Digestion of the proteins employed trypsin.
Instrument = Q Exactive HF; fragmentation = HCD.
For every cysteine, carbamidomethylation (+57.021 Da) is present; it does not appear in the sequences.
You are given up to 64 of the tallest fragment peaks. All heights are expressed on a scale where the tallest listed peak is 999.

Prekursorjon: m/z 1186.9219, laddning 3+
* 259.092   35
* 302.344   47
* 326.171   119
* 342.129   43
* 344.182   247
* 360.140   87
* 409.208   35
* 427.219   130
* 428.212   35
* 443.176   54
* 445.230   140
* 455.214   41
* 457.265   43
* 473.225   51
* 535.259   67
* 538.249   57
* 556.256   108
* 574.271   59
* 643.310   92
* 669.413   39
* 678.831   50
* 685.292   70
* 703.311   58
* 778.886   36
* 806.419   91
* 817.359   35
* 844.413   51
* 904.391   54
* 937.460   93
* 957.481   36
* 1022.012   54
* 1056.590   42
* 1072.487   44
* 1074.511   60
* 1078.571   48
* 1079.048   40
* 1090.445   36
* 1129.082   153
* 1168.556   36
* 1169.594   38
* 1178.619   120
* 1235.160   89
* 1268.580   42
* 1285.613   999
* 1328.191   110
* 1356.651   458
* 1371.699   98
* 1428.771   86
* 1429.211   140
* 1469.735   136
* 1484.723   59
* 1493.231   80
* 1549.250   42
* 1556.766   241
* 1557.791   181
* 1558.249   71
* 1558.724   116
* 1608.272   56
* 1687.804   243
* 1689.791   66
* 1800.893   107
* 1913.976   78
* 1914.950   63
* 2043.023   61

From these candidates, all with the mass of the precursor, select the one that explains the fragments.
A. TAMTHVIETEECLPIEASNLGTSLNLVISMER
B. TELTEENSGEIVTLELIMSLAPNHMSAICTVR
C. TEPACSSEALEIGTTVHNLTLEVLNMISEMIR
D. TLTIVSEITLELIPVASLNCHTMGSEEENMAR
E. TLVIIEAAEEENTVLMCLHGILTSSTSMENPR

B, sequence TELTEENSGEIVTLELIMSLAPNHMSAICTVR.

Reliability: 99%
Peak identities: 1285.613: y_11, 1356.651: y_12, 344.182: b_3, 1687.804: y_15, 1556.766: y_14, 1129.082: y_20++, 445.230: b_4, 1469.735: y_13, 427.219: b_4-H2O, 1178.619: y_21++, 326.171: b_3-H2O, 1328.191: y_24++, 556.256: b_5-H2O, 1800.893: y_16, 1371.699: y_25++, 937.460: y_8, 643.310: y_11++, 806.419: y_7, 1235.160: y_22++, 360.140: internal TEE, 1493.231: y_27++, 1913.976: y_17, 535.259: y_4, 2043.023: y_18, 1074.511: y_9, 574.271: b_5, 1484.723: y_27-NH3++, 703.311: b_6, 1608.272: y_29++, 1022.012: y_18++, 904.391: b_8, 844.413: y_15++, 473.225: internal ELTE, 678.831: y_12++, 457.265: internal TLEL, 342.129: internal TEE-H2O, 1549.250: y_28-NH3++, 1268.580: y_11-NH3, 1169.594: y_21-H2O++, 1090.445: b_10, 957.481: y_17++, 778.886: y_14++, 817.359: b_7, 259.092: internal EE